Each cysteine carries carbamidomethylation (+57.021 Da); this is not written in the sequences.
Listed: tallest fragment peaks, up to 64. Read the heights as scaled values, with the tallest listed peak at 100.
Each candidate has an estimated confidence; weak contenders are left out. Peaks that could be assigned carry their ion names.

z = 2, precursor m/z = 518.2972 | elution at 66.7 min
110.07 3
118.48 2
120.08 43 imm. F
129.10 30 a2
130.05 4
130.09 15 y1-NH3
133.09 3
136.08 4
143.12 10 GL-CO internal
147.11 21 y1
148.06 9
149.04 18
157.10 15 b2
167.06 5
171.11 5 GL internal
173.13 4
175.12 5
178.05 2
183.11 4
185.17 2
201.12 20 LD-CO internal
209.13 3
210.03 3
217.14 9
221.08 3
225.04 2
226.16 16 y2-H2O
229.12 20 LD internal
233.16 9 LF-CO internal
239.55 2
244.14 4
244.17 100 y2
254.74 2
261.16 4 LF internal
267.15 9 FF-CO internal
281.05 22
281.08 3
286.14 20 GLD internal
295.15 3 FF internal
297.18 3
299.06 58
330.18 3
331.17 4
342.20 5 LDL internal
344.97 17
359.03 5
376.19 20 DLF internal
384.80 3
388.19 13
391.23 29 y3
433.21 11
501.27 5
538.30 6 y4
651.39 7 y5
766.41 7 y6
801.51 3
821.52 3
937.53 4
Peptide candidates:
- VGLDLFFPK, 99%
Modifications: none | Chemical formula: C52H78N10O12 | Calculated monoisotopic mass: 1034.5801 Da | Explained intensity: 62% | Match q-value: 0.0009 | Protein: Protein-tyrosine kinase 2-beta (Ptk2b, Q9QVP9) | Termini: one end was not made by the enzyme

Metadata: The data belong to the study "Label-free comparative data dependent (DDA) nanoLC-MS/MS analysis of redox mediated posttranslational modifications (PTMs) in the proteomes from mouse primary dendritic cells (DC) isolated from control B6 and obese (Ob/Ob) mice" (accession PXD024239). The sample was obtained from Mus musculus. Splenic dendritic cells (Flt3-L expanded) lysed; reduced (TCEP), alkylated (iodoacetamide), digested with Lys-C, trypsin and Glu-C; C18 desalted. Easy nLC 1000, 120 min gradient, Q Exactive HF positive DDA top15 HCD; technical duplicates. Digestion: trypsin. What were the spectra measured on? Q Exactive HF.